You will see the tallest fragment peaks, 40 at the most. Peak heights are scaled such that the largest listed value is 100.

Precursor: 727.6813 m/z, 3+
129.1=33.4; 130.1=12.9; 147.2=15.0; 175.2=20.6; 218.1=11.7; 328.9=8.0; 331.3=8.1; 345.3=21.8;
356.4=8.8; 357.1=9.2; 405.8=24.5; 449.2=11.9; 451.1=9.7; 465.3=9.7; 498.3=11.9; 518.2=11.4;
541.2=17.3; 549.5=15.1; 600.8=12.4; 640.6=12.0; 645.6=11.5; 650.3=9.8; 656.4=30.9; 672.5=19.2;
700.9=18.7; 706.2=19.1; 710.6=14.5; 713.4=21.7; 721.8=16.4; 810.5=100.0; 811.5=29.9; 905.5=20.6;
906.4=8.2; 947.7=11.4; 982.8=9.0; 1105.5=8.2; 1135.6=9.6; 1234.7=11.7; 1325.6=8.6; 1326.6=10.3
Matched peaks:
- y1, 175.2
- y3, 345.3
- y6, 656.4
- y6++, 328.9
- y7, 713.4
- y8++, 405.8
- b11, 1135.6
- b12, 1234.7
- y8 or y15++, 810.5
- precursor-H2O+++, 721.8
First choice: GGFDGQHFAAM(ox)VHPGPVDVAR
ID confidence: 90%
Modified residues: oxidation on M11
Chemical formula: C96H141N29O28S
Calculated monoisotopic mass: 2180.0222 Da
Mass error: -0.0 ppm
Matched intensity: 39%
Bonds covered: 7 of 20
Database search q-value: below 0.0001
Precursor neutral mass: 2180.022 Da
Order not fixed by the main ion series: G1-M11, P16-D18, V19-A20

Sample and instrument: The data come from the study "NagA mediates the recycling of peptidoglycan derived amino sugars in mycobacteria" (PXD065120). The sample was obtained from Mycolicibacterium smegmatis. Sample conditions: material: whole cells; medium: Middlebrook 7H9; time: mid-exponential phase (OD600 0.8); genotype: wild type. The proteins underwent trypsin digestion. The spectra were recorded on Orbitrap Fusion. Low-resolution MS/MS; allow 0.5 m/z on fragment masses.